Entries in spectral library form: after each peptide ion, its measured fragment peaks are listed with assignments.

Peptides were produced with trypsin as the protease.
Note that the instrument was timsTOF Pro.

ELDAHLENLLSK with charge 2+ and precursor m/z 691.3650
227.352 34
234.164 7
341.227 34
423.219 29
455.305 22
460.302 36 y4+
477.769 81
513.292 28
518.256 34 b9++
522.225 41
538.247 20
538.328 19
556.364 3
557.298 20
561.803 27
566.243 34 b5+
566.346 7
570.300 35 y10++
570.796 46
570.811 40
573.283 43
575.746 15
592.275 29
601.339 20
607.308 33
627.849 22
673.857 52
679.338 17 b6+
680.282 24
682.358 100 prec-H2O++
682.851 60 prec-NH3++
686.378 31 y6-NH3+
703.393 48 y6+
704.373 54
706.402 22
790.373 24 b7-H2O+
798.443 3
809.379 21
816.465 19
816.487 81 y7+
817.468 39
826.382 13
887.378 38
894.415 16
905.388 28 b8-NH3+
906.463 35
911.460 35
919.525 15
922.425 17 b8+
922.439 26
923.346 3
923.413 8
923.428 26
924.412 16
953.524 33 y8+
1018.491 15 b9-NH3+
1024.543 16
1035.504 15 b9+
1036.500 17 b9+ M+1
1038.375 7
1041.575 26
1085.568 20
1104.598 18
1121.596 16 y10-H2O+
1122.600 21 y10-H2O+ M+1
1131.570 17 b10-NH3+
1139.596 68 y10+
1148.596 19 b10+
1149.585 19
1254.688 20
1450.822 3
1632.347 3
Probability: 99%

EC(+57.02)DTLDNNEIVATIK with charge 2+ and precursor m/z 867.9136
242.182 4 y2-H2O+
244.092 4
260.102 4
260.194 6 y2+
274.066 5
281.850 4
289.090 10
296.083 8
330.166 6
333.113 4
361.239 34 y3+
387.089 5 b3-H2O+
387.111 4
387.124 4
404.115 8
407.225 8
414.266 9 y4-H2O+
418.735 5
428.171 8
432.276 51 y4+
443.171 4
461.138 6
470.127 13
473.158 6 int. DNNE
487.156 8
488.138 38 b4-H2O+
505.168 13
531.345 38 y5+
531.713 6
537.699 4
546.207 5
555.223 6
565.317 5
583.218 9
589.325 4
590.252 8
600.225 4
600.243 8
601.198 5
601.224 6 b5-H2O+
602.220 5
605.217 5
610.260 4
610.273 4
618.247 9
619.258 9
631.688 5
644.428 18 y6+
651.771 4
652.790 9
681.310 4
683.381 7
710.257 4
713.858 5
715.265 5
716.422 5
717.269 6
721.293 5
729.322 5
729.840 4
733.281 9
761.378 52
761.397 6
773.375 4
773.473 6 y7+
782.991 5
785.863 6
794.882 4 y14-NH3++
803.382 6 y14++
805.391 5
832.386 4
849.906 16
850.394 15
858.408 58
858.909 100 prec-H2O++
859.120 4
859.882 6
859.945 7
861.941 5
869.919 11
870.971 4
887.508 15 y8+
929.449 4
944.316 5 b8-H2O+
945.327 7 b8-NH3+
945.395 7
985.490 6
985.515 4
1001.544 8
1001.565 4 y9+
1002.514 4
1002.562 12
1098.573 5 y10-H2O+
1099.553 5 y10-NH3+
1116.582 34 y10+
1120.592 6
1187.438 5 b10-NH3+
1230.657 7
1233.639 5
1297.662 9
Probability: 90%

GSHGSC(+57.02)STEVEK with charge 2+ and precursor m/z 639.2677
266.182 20
268.104 15
282.118 16 b3+
283.121 21
294.117 16
338.096 17
364.144 13
375.225 13 y3+
382.147 17
394.237 16
410.203 13
412.135 28
449.239 21
452.654 32
459.224 24
474.260 17
476.712 22
500.282 16
504.079 16
504.254 13 y4+
506.180 16
507.735 19
517.228 27
530.140 31
532.195 15
533.152 14
536.091 13
548.708 14
557.682 14
557.720 19
559.733 20
560.639 17
567.242 25 y10++
567.736 17
568.238 27
570.175 14
576.243 17
577.274 12
582.267 19
582.748 14
586.195 28 b6+
589.758 20
595.657 16
600.295 19
601.746 19 y11-H2O++
603.238 33
607.724 11
612.227 15
614.040 12
621.745 20
622.266 19
627.258 16
630.230 12
630.270 20 prec-H2O++
630.650 15
632.226 12
632.246 13
636.311 28
658.229 13
664.251 11
673.227 17 b7+
679.317 15
680.332 20
682.168 11
686.265 16
692.346 39 y6+
699.327 11
704.267 15
705.249 14
716.217 18
728.384 21
743.334 17
759.258 13
764.210 18
777.292 12
785.309 11
787.398 12
792.841 26
835.380 11
839.368 24
841.329 11
842.393 14
853.364 13
929.346 11
939.391 11
939.406 13 y8+
951.284 11
953.352 11
979.405 15 y9-NH3+
996.418 100 y9+
1002.386 23 b10+
1004.318 21
1006.275 11
1007.442 16
1007.479 16
1097.468 21
1129.366 11
1133.455 13
1150.453 16
1167.481 18
Probability: 99%

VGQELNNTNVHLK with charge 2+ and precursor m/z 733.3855
232.069 3
260.193 6 y2+
297.121 3
315.128 9 int. GQE
360.088 3
383.195 3
386.199 3 a4+
393.171 3
397.250 12 y3+
400.221 3
411.180 3
411.193 3
414.196 15 b4+
419.221 3
428.201 4
429.242 4
462.227 3
480.684 3
482.255 10
492.237 3
496.321 10 y4+
499.278 9
508.235 3
527.284 4 b5+
528.280 4
535.080 4
539.247 3
551.821 4
565.304 4
566.302 4
573.283 5
581.782 3
588.318 3
591.305 5 y10++
604.798 3
610.358 12 y5+
615.302 3
619.297 3
624.295 4 b6-NH3+
628.817 3
636.319 3
637.334 3
638.313 3
638.328 5
641.323 3 b6+
646.332 4 y11-H2O++
646.832 12 y11-NH3++
652.818 3
654.845 3
655.840 7
666.831 3
668.785 3
670.337 3
675.331 3 y12-NH3++
675.812 3
675.844 3
679.321 3
679.333 4
680.313 6
684.344 3
684.361 4
684.858 4
684.874 3
694.341 3
711.412 16 y6+
715.376 3
716.358 5
716.870 4
724.317 3
724.381 8 prec-H2O++
724.872 13 prec-NH3++
725.412 4
726.362 5
735.292 3
735.407 100
736.465 3
765.415 3
773.423 3
793.385 7
795.391 4
808.426 5 y7-NH3+
817.090 3
825.448 27 y7+
841.380 3
922.462 13 y8-NH3+
939.492 39 y8+
970.443 3 b9+
1004.491 4
1014.535 3
1033.467 3
1035.553 3 y9-NH3+
1052.482 3
1052.498 4 b10-NH3+
1052.582 12 y9+
1053.576 17
1140.469 3
1181.619 7 y10+
1238.788 3
1264.114 3
1366.696 4 y12+
Probability: 99%

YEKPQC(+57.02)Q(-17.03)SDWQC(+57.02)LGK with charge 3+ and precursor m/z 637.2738
227.583 12
265.114 36 a2+
293.112 33 b2+
295.081 12
317.218 26 y3+
340.102 12
383.711 13
387.146 12
389.677 14
396.686 15
403.210 13
404.181 11 b3-NH3+
463.232 13
473.197 12
477.247 37 y4+
488.708 12 y8-NH3++
498.062 13
511.718 10
514.241 17 int. KPQC(+57.02)
519.891 15
520.673 14
521.799 12
522.152 11
543.247 12
549.799 18
550.117 11
552.222 16
555.180 13
559.231 11
560.218 18 b9++
568.515 14
571.227 12
582.309 13
583.600 14
588.275 46 y5-NH3+
590.262 12
598.253 12
601.265 15
605.301 36 y5+
611.312 14
612.733 12
613.594 12
616.290 21
621.940 13
626.611 11
628.321 13 b5-H2O+
631.275 11 prec-H2O+++
631.598 25 prec-NH3+++
632.254 12
632.753 13 y10++
633.249 15
639.270 18
640.253 11
640.741 12
646.256 10
646.313 19 b5+
688.268 13 y11-NH3++
699.234 12 int. PQC(+57.02)Q(-17.03)SD
706.754 12
707.696 12
735.810 12
737.302 21
744.810 49
751.808 13
755.342 10
788.799 23 b12-NH3++
791.375 29 y6+
797.303 20 b12++
800.839 12 y13-NH3++
801.347 18 y13-NH3++ M+1
806.335 16 b6+
809.351 30 y13++
809.375 16
809.859 100
811.360 30
823.372 12
831.337 13
841.343 13
857.862 10
865.354 18 y14-NH3++
872.370 11
873.384 29
873.879 60 y14++
874.868 18
882.396 12
889.370 11 y7-NH3+
889.856 11
906.391 19
906.410 20 y7+
935.420 12
938.365 11
975.428 29 y8-H2O+
985.413 16
991.383 20
993.436 36 y8+
1004.396 11 b8+
1103.492 12
1107.473 11
1120.444 16
1404.534 11
Probability: 90%